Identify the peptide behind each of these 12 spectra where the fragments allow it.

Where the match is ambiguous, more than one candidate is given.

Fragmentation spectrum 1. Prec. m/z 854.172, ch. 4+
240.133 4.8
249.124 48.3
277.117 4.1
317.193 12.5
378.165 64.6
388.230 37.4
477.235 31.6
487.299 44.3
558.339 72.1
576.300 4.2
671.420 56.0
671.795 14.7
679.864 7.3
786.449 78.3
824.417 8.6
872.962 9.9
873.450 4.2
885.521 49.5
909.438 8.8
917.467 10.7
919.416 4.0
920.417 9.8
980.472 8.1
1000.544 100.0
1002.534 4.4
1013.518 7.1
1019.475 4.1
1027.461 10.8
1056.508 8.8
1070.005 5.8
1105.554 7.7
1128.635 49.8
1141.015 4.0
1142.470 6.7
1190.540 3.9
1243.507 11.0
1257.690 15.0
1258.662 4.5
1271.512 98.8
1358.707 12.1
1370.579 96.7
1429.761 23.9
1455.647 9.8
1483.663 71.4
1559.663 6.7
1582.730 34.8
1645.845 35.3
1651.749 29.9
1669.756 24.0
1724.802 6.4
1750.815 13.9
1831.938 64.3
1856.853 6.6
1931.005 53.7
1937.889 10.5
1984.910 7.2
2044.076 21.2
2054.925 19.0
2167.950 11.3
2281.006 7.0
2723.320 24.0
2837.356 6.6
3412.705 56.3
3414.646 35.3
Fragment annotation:
b2	249.124
internal-FE	277.117
y3	317.193
b3	378.165
y4	388.230
b4	477.235
y5	487.299
y6	558.339
b5	576.300
y7	671.420
y13(2+)	679.864
y8	786.449
y17(2+)	872.962
y9	885.521
y10	1000.544
y11	1128.635
b10	1142.470
y12	1257.690
b11	1271.512
b12	1370.579
y14	1429.761
b13	1483.663
b14	1582.730
y16	1645.845
b15-H2O	1651.749
b15	1669.756
b16-H2O	1750.815
y18	1831.938
y19	1931.005
b18	1984.910
y20	2044.076
Call: TFEVVNPSTEEVIVSVSEATEKDVDIAVAAAR + a calcium ion in place of two protons (+37.947 Da) (site open) (90%)

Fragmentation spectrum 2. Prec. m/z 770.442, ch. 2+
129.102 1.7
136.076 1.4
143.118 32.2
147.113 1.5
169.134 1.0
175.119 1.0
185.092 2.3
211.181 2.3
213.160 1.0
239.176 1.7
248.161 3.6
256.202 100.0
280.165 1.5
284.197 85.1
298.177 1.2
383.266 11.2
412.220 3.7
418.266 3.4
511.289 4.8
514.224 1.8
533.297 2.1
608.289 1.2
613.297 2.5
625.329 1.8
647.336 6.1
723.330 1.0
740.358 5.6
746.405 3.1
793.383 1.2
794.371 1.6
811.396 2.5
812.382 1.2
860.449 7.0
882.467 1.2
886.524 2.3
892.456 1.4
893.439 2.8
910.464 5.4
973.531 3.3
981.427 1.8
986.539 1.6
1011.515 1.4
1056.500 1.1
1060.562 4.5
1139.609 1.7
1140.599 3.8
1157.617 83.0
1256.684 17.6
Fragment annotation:
y1-H2O	129.102
a1	143.118
y1	147.113
internal-PS	185.092
internal-LV	213.160
y2	248.161
a2	256.202
internal-PSI-H2O	280.165
b2	284.197
internal-PSI	298.177
b3	383.266
internal-PSIN	412.220
y4	418.266
internal-PSINV	511.289
y5	533.297
internal-PSINVN	625.329
y6	647.336
y7	746.405
y8	860.449
y9	973.531
y10	1060.562
y11-H2O	1139.609
y11-NH3	1140.599
y11	1157.617
y12	1256.684
Call: (+57.02)-LLVPSINVNDAVTK (65%); or other (35%)

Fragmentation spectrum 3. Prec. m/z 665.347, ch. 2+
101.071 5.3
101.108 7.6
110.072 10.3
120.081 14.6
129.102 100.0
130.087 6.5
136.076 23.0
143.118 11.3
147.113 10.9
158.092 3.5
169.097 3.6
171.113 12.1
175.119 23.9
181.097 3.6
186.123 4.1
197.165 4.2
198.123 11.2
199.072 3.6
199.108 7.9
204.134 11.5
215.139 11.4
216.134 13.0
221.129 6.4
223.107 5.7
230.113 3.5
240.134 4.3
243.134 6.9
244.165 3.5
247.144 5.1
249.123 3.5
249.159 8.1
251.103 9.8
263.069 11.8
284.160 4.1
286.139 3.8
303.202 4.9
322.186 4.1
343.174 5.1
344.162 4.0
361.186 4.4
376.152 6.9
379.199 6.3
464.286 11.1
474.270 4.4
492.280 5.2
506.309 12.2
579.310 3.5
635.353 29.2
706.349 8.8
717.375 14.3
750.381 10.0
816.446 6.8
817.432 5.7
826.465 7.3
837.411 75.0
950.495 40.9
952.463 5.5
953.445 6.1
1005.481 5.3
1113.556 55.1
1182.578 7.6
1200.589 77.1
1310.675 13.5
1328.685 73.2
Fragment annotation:
a1	101.108
immonium F	120.081
immonium Y	136.076
y1-NH3	158.092
y1	175.119
b2-H2O	198.123
b2-NH3	199.108
b2	216.134
internal-SY-CO	223.107
internal-SY	251.103
y2	322.186
b3-H2O	361.186
b3	379.199
a4	464.286
b4-H2O	474.270
b4	492.280
y4	506.309
b5	579.310
y5	635.353
y6	750.381
y7	837.411
y8	950.495
y9	1113.556
y10-H2O	1182.578
y10	1200.589
precursor	1328.685
Call: KSYISDEALFR picked at isotope +1 (99%)
Share of listed intensity explained: 60%

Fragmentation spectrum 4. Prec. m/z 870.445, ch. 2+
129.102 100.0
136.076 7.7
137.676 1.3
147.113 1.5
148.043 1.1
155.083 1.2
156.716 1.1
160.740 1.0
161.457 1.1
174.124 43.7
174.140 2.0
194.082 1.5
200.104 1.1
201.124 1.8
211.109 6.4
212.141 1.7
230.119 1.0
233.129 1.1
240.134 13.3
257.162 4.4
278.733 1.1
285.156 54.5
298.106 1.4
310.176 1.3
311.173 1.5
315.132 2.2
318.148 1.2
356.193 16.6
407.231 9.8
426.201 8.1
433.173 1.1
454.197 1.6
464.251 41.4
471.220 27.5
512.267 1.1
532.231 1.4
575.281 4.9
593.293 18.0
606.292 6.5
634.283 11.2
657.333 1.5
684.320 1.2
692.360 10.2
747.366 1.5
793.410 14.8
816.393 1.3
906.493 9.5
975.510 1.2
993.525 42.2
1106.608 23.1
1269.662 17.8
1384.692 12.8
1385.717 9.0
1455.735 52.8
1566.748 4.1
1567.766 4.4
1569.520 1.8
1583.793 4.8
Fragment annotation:
a1	129.102
immonium Y	136.076
y1	147.113
internal-GP	155.083
internal-QA	200.104
internal-LS	201.124
a2	257.162
b2	285.156
y2	310.176
internal-QAD	315.132
b3	356.193
y3	407.231
b4-NH3	454.197
y4	464.251
b4	471.220
y5-H2O	575.281
y5	593.293
a5	606.292
b5	634.283
y6	692.360
b6	747.366
y7	793.410
b7-H2O	816.393
y8	906.493
y9-H2O	975.510
y9	993.525
y10	1106.608
y11	1269.662
y12	1384.692
y13	1455.735
y14	1583.793
Call: (+57.02)-VQADYLSLTVEGPYK (85%); or other (15%)
Share of listed intensity explained: 81%

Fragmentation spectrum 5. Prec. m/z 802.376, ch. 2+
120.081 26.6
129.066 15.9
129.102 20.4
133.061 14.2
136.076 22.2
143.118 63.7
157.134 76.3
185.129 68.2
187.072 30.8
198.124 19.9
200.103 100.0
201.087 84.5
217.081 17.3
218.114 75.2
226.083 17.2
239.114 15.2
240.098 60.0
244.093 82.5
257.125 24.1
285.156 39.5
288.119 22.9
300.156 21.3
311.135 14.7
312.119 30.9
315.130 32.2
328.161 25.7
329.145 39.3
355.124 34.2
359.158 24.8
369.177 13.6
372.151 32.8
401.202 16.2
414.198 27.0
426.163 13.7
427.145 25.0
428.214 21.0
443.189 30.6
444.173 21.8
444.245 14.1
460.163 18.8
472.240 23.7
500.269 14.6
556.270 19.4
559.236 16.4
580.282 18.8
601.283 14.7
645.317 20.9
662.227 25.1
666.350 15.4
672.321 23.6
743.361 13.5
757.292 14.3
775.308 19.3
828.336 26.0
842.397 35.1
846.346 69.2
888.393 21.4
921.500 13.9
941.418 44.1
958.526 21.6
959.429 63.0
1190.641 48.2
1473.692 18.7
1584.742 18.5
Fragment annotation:
a2	157.134
b2	185.129
y2-H2O	200.103
y2-NH3	201.087
y2	218.114
internal-DAG	244.093
internal-TDA	288.119
internal-LAD	300.156
internal-ADQ	315.130
y3-H2O	328.161
y3-NH3	329.145
internal-DQQ	372.151
b4	401.202
internal-LADQ	428.214
y4-H2O	443.189
y4-NH3	444.173
a5	444.245
b5	472.240
y6	645.317
b9-H2O	828.336
b9	846.346
b10-H2O	941.418
b10	959.429
Call: AITDAGDSDILADQQA (90%)
Share of listed intensity explained: 51%

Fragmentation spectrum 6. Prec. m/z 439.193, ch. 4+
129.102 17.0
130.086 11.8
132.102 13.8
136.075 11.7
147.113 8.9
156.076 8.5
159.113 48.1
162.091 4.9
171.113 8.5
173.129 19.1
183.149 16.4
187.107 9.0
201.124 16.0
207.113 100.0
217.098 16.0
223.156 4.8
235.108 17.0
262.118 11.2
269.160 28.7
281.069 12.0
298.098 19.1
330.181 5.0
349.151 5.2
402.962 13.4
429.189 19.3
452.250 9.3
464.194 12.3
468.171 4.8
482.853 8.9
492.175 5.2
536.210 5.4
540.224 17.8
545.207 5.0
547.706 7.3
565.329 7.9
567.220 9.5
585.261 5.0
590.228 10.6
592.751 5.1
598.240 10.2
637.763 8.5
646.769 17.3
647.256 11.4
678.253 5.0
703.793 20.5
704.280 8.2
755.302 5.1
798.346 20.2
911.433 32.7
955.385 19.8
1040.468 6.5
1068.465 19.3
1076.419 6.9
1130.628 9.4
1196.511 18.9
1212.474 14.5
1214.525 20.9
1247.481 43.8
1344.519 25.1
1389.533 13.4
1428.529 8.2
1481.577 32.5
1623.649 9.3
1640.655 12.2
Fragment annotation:
y1	132.102
a2	173.129
b2	201.124
y2	269.160
b3-H2O	330.181
internal-SFN	349.151
y3	429.189
y4-NH3	540.224
y8(2+)	547.706
y9(2+)	598.240
y10-H2O(2+)	637.763
y10(2+)	646.769
y11(2+)	703.793
a9	1040.468
b9	1068.465
y8-H2O	1076.419
y11-NH3	1389.533
y13-NH3	1623.649
y13	1640.655
Call: LSFNPTQLEEQC(+57.02)HI, carrying a calcium ion in place of two protons (+37.947 Da) at an undetermined site (90%)

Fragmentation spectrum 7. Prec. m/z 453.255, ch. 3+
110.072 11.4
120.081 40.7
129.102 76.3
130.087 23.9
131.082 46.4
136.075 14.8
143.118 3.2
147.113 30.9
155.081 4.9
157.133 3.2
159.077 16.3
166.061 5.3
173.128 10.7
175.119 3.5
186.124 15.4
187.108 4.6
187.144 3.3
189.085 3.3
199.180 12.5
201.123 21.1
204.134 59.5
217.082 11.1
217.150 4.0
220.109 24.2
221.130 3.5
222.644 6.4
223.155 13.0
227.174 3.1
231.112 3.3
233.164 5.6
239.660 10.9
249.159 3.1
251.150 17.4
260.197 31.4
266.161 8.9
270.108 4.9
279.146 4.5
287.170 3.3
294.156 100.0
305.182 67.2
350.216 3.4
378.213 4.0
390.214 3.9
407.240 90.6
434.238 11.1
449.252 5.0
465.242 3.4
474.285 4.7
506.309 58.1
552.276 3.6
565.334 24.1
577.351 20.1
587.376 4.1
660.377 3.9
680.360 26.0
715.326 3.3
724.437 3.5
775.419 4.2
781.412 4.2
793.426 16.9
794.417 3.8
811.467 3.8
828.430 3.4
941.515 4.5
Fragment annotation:
immonium H	110.072
immonium F	120.081
a1	129.102
y1-NH3	130.087
internal-TG-CO	131.082
y1	147.113
internal-TG	159.077
y2-H2O	186.124
y2-NH3	187.108
internal-TD-CO	189.085
y2	204.134
internal-TD	217.082
internal-HI-CO	223.155
internal-HI	251.150
a2	266.161
y3-H2O	287.170
b2	294.156
y3	305.182
internal-HIV	350.216
b3	407.240
y4-H2O	434.238
b4	506.309
y5	565.334
b5	577.351
b6-H2O	660.377
y6	680.360
y7	781.412
b7	793.426
Call: (+57.02)-VHIVATDIFTGK (65%); or VH(+57.02)IVATDIFTGK (5%); or other (30%)

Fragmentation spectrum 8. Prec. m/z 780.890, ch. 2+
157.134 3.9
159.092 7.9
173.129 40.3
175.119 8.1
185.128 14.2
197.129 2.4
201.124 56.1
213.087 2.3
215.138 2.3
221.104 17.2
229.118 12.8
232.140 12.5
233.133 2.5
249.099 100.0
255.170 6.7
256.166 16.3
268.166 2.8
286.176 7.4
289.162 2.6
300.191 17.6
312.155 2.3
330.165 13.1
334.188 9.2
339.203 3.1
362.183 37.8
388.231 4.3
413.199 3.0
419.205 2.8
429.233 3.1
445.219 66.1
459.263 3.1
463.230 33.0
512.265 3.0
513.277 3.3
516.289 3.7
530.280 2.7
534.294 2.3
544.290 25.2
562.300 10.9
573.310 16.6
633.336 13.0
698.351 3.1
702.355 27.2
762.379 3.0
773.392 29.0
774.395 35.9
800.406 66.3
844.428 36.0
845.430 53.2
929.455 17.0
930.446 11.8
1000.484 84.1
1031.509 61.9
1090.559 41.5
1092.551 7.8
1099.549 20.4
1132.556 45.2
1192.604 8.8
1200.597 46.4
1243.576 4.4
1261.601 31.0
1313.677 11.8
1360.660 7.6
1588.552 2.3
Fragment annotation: nothing assigned
Call: unidentified

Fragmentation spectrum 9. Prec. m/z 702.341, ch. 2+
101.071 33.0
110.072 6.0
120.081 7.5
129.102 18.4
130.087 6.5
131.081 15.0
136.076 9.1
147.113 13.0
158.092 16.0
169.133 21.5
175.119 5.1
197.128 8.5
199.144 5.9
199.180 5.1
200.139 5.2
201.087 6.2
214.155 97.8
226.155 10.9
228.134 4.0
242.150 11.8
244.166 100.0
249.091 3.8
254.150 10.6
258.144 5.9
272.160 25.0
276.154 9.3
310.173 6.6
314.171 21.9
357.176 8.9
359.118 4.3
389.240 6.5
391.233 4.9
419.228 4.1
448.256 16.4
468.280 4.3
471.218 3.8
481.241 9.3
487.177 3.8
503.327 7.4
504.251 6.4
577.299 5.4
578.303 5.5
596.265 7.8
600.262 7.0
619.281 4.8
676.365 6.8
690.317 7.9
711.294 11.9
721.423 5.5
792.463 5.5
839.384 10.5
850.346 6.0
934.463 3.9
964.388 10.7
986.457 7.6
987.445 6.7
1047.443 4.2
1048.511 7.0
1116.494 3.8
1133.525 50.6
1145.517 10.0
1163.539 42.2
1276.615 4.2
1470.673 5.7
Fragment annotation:
a1	101.071
immonium F	120.081
y1-H2O	129.102
y1-NH3	130.087
y1	147.113
internal-QV-CO	200.139
a2	214.155
y2-H2O	226.155
internal-QV	228.134
b2	242.150
y2	244.166
b3	357.176
internal-DNE	359.118
y3	391.233
y4	448.256
b4	471.218
internal-DNEQ	487.177
y5	577.299
b5	600.262
y6	676.365
b6-NH3	711.294
y10-NH3	1145.517
Call: (+57.02)-AIDNEQVEGFPK (75%); or other (25%)

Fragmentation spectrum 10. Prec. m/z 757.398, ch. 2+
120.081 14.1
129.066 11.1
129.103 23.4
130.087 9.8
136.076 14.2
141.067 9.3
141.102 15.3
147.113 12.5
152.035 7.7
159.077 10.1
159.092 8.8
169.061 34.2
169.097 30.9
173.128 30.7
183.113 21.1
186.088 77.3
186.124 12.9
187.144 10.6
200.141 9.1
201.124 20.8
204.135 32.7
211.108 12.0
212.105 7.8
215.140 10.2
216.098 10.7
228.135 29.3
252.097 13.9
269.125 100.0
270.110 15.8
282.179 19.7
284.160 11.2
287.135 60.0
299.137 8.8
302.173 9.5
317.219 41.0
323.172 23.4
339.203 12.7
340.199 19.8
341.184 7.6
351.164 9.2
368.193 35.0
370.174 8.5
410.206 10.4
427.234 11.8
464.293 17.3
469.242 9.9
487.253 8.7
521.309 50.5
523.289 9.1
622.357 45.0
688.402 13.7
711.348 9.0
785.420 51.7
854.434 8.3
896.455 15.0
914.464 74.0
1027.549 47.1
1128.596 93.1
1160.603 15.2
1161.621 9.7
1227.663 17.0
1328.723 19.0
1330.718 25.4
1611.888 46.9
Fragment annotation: nothing assigned
Call: unidentified

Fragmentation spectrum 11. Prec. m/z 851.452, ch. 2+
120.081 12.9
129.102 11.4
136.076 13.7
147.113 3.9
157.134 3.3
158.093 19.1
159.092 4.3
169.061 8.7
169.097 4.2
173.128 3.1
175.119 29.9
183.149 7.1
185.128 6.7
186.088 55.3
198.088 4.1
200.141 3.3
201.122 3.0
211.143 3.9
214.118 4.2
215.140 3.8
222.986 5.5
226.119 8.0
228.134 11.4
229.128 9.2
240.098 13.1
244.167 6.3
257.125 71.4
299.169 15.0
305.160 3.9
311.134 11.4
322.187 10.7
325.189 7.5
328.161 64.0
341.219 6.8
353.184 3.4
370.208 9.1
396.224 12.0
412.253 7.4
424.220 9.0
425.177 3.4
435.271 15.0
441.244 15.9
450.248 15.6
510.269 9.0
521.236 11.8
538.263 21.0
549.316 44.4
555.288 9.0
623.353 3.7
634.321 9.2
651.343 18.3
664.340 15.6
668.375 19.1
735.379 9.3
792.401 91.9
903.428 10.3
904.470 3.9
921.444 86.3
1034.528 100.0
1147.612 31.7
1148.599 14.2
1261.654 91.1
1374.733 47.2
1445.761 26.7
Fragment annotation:
immonium F	120.081
internal-AL-CO	157.134
a2	158.093
b2-NH3	169.061
y1	175.119
internal-AL	185.128
b2	186.088
internal-LN-CO	200.141
internal-AAA	214.118
internal-LN	228.134
a3	229.128
b3-NH3	240.098
b3	257.125
internal-ALN	299.169
y2-NH3	305.160
b4-NH3	311.134
y2	322.187
b4	328.161
internal-LNL	341.219
internal-AALN	370.208
internal-ALNL	412.253
b5-NH3	424.220
b5	441.244
y3	450.248
b6-NH3	538.263
y4	549.316
b6	555.288
b7-NH3	651.343
y5	664.340
b7	668.375
y6	735.379
y7	792.401
y8-H2O	903.428
y8	921.444
y9	1034.528
y10	1147.612
y11	1261.654
y12	1374.733
Call: NAAALNLLEGADVQFR (99%)
Share of listed intensity explained: 83%

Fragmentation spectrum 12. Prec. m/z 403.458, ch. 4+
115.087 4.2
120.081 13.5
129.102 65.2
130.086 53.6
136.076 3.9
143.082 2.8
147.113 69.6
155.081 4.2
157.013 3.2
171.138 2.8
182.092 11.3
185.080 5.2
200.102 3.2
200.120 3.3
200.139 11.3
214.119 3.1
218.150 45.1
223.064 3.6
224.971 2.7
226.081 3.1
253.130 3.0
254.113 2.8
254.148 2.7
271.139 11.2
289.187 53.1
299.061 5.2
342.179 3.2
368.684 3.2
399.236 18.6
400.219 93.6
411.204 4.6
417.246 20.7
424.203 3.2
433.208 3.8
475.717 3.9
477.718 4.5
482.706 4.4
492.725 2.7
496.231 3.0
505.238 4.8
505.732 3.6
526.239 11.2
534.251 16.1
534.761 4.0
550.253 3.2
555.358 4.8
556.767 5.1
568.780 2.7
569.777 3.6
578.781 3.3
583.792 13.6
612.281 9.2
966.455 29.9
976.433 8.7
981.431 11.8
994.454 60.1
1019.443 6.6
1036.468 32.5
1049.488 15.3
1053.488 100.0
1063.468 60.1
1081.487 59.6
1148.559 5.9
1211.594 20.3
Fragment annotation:
internal-AA-CO	115.087
y1-H2O	129.102
y1-NH3	130.086
internal-AA	143.082
y1	147.113
internal-QA	200.102
y2-H2O	200.139
b2	214.119
y2	218.150
internal-QAA	271.139
y3	289.187
b3	342.179
y4-H2O	399.236
y4-NH3	400.219
y4	417.246
y11-H2O(2+)	569.777
y11(2+)	578.781
a9	966.455
b9-H2O	976.433
b9	994.454
a10	1053.488
b10-H2O	1063.468
b10	1081.487
Call: VNQIGTLTESIQAAK plus a calcium ion in place of two protons (+37.947 Da), site not determined (90%)

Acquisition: Organism: Verticillium dahliae JR2. enzyme=trypsin. Spectra from Q Exactive HF. Note that fragments of known charge are reported as if singly charged.